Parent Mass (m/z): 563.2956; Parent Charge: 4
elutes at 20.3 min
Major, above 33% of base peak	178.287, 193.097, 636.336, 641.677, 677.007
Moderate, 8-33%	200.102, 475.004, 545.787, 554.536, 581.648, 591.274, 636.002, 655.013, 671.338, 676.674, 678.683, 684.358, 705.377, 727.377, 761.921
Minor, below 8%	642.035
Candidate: AQLEQGRDRLLEIHSNGGEK
P(correct): 0.60
Alternative assignments: anything else, 0.40
Precursor neutral mass: 2249.153 Da
Assignments:
705.377 → b12^2
684.358 → y18^3
761.921 → b13^2
591.274 → y6
200.102 → b2

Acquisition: Sampled organism(s): Escherichia coli. Recorded for this sample: run type: fraction series; strain: K12; material: affinity pull-down eluate from cell lysate; genotype: SPA-tagged yacL; treatment: anti-FLAG pull-down, bait YacL; extract: sulfo-SDA crosslinked tryptic peptides, peptide size exclusion fraction; fraction: SEC fraction 08. Proteolysis: trypsin. Acquired on Orbitrap Fusion Lumos.